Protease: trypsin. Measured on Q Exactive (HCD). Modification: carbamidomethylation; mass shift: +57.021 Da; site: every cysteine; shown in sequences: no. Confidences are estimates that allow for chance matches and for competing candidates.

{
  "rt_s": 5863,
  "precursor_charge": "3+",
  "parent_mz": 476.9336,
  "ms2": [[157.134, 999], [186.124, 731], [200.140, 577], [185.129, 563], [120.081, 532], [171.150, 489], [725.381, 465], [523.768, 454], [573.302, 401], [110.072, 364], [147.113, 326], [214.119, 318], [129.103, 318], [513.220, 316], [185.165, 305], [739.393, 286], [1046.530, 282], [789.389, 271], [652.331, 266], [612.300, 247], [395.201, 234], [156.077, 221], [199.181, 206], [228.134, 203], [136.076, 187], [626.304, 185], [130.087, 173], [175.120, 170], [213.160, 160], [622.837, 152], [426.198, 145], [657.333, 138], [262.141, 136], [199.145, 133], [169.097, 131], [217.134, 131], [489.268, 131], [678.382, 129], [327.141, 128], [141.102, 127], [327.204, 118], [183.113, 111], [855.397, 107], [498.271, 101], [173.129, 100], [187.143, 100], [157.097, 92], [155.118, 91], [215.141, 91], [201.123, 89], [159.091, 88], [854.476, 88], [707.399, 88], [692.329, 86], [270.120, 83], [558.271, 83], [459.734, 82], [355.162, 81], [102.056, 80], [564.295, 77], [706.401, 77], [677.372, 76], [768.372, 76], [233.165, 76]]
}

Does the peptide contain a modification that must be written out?
No, none to report.

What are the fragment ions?
147.113: y1; 262.141: y2; 489.268: y4; 652.331: y5; 789.389: y6; 395.201: y6++; 1046.530: y9; 523.768: y9++; 573.302: y10++; 622.837: y11++; 185.129: b2; 129.103: y1-H2O; 130.087: y1-NH3; 564.295: y10-H2O++; 157.134: a2; 110.072: imm(H); 136.076: imm(Y)

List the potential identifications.
ALVVGSLHYVQDK (0.99)

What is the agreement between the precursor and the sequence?
Calculation gives m/z 476.9330, hence an error of +1.2 ppm.

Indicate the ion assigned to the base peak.
m/z 157.134 is a2: the first 2 residues (AL), charge 1+, minus CO.

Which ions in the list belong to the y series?
y1, y2, y4, y5, y6, y9, y10 and y11.

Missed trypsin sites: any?
No.